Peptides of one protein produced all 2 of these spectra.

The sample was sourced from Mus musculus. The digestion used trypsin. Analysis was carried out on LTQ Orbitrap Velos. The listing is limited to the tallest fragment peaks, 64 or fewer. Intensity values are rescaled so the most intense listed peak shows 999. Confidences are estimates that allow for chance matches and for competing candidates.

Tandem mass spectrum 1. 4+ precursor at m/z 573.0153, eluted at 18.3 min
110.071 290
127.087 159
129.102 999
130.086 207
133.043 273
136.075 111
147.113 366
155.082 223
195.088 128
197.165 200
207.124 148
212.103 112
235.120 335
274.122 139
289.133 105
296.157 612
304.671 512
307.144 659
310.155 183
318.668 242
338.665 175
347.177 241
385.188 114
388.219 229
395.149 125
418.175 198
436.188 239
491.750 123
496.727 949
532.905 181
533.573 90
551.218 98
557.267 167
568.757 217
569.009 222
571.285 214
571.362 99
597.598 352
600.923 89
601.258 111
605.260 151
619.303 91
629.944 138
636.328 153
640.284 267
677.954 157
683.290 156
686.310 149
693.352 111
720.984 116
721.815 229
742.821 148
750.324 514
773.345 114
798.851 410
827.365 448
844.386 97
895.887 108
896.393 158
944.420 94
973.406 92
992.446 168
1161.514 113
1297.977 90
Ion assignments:
ion	m/z
y1 +K	147.113
y2 +C[Carbamidomethyl]	307.144
y3 +E	436.188
y4 +D	551.218
y8	992.446
y8++	496.727
y11++ +ATD	640.284
y12++ +Y	721.815
y13++ +G	750.324
y14++ +P	798.851
y14+++	532.905
y15++ +G	827.365
y16++ +H	895.887
y16+++	597.598
y17++ +P	944.420
y17+++	629.944
y18+++ +C[Carbamidomethyl]	683.290
y19+++ +I	720.984
b5	636.328
b5++	318.668
b6 +G	693.352
b6++	347.177
y1-H2O	129.102
y1-NH3	130.086
y2-H2O	289.133
y3-H2O	418.175
b3-NH3	385.188
b5-NH3	619.303
b5-NH3++	310.155
b6-NH3++	338.665
parent-NH3++++	568.757
int. GP-CO	127.087
int. GP	155.082
int. HG	195.088
int. PH-CO	207.124
int. GPG	212.103
int. PH	235.120
int. IC[Carbamidomethyl]	274.122
int. C[Carbamidomethyl]PH	395.149
int. PGYATD	605.260
immonium H	110.071
immonium C(cam)	133.043
immonium Y	136.075
parent-NH3++++ iso1	569.009
y16++ iso1	896.393
Candidate sequences:
  KIC[Carbamidomethyl]PHGPGYATDGRDIDEC[Carbamidomethyl]K (prob. 99%)

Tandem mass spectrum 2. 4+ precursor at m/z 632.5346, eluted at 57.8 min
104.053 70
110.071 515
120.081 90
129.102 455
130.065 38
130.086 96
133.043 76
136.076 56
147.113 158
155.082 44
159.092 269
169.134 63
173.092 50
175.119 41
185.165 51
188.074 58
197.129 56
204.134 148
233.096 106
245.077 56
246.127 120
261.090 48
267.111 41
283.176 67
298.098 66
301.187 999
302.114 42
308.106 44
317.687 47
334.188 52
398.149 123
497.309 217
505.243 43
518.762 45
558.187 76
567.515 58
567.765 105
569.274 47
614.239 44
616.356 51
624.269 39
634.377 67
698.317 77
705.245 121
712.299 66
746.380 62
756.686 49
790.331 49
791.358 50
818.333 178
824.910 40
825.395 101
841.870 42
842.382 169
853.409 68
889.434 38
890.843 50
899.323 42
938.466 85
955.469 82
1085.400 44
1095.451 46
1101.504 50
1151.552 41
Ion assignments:
ion	m/z
y1 +K	147.113
y2 +G	204.134
y3 +P	301.187
y5 +PV	497.309
y6++ +H	317.687
y9++ +EC[Carbamidomethyl]I	518.762
y10 +D	1151.552
y12++ +DE	698.317
y13++ +W	791.358
y18++++	567.515
b2 +ME	261.090
b3 +H	398.149
b5 +C[Carbamidomethyl]F	705.245
b6 +L	818.333
b9++ +KWD	624.269
b13++	890.843
y1-H2O	129.102
y1-NH3	130.086
y3-H2O	283.176
y10-NH3++	567.765
a2	233.096
int. PG	155.082
int. PV-CO	169.134
int. PV	197.129
int. DE	245.077
int. EH	267.111
int. HC[Carbamidomethyl]	298.098
int. WD	302.114
int. C[Carbamidomethyl]F	308.106
int. HPV	334.188
immonium M	104.053
immonium H	110.071
immonium F	120.081
immonium C(cam)	133.043
immonium W	159.092
Candidate sequences:
  MEHC[Carbamidomethyl]FLKWDEDEC[Carbamidomethyl]IHPVPGK (prob. 99%)

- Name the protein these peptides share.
  Fibrillin-2 (Fbn2, Q61555).